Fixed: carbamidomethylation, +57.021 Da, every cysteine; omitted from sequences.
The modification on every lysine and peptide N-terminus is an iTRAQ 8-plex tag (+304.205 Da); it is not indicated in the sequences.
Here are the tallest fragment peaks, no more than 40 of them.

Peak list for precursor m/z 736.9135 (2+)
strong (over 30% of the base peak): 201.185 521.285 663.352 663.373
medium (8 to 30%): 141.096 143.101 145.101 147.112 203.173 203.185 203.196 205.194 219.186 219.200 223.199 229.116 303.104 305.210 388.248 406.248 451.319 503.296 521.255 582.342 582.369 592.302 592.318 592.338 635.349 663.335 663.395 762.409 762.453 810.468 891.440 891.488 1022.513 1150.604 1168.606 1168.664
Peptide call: TDAAVEMK (prob. 99%)
PTMs: only the fixed ones | Formula: C49[13C]14H109N15[15N]2O20S | Theoretical neutral mass: 1471.8166 Da | Precursor mass error: -2.8 ppm | Bonds covered: 5 of 7 | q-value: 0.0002 | Protein: Drebrin (Dbn1, Q07266) | Taxon: Rattus norvegicus | Measured neutral mass: 1471.812 Da | Stretches of unproven order: T1-D2, V5-E6
Peak annotations: 305.210 (intact tag); 451.319 (y1); 521.285 (b2); 582.369 (y2); 592.318 (b3); 663.352 (b4); 810.468 (y4); 891.488 (b6); 1022.513 (b7)

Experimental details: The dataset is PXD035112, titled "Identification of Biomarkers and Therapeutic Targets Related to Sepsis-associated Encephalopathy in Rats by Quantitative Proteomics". The origin of the sample is Rattus norvegicus. Recorded for this sample: strain: Sprague-Dawley; material: whole brain tissue; time: 24 h after surgery; mixed groups: cecal ligation and puncture sepsis and sham surgery. Protease for the digest: trypsin. Acquired on TripleTOF 5600.